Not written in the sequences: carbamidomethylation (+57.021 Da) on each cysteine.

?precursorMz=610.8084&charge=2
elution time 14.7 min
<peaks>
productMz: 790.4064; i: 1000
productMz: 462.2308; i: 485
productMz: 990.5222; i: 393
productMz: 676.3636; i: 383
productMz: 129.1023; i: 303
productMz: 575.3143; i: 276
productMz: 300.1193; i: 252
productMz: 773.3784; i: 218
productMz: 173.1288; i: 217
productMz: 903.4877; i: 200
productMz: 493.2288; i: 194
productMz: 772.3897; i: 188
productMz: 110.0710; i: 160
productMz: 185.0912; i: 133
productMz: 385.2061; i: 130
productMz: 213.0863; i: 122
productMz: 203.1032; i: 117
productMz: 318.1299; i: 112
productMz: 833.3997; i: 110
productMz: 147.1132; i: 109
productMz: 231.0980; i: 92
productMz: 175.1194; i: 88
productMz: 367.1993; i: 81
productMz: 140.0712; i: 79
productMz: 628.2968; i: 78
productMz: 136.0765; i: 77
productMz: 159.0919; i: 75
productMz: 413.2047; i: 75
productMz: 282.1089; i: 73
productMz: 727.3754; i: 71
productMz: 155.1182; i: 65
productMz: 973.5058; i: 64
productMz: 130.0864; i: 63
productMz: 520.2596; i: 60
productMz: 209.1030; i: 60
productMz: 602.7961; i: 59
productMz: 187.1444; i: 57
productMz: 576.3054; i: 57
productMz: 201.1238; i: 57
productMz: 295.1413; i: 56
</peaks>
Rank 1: ETSINTLGTER [99%]
PTMs: none; Formula: C49H85N15O21; Calculated monoisotopic mass: 1219.6044 Da; Mass error: -1.8 ppm; Bonds covered: 7 of 10; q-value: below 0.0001; Protein: G patch domain-containing protein 2-like (GPATCH2L, Q9NWQ4)
Assignments: y7 = 790.4064, y4 = 462.2308, y9 = 990.5222, y6 = 676.3636, y5 = 575.3143, b3-18 = 300.1193, y7-17 = 773.3784, internal SI-28 = 173.1288, y8 = 903.4877, y7-18 = 772.3897, b2-18 = 213.0863, a2 = 203.1032, b3 = 318.1299, b2 = 231.0980, y1 = 175.1194, b6-18 = 628.2968, b4-18 = 413.2047, internal SI = 201.1238

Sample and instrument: Origin (species): Homo sapiens. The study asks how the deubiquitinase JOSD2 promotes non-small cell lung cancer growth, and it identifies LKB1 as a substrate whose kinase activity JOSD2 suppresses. Conditions of this sample: material: cell lysate affinity pull-down. enzyme=trypsin. These are HCD spectra acquired on Q Exactive Plus.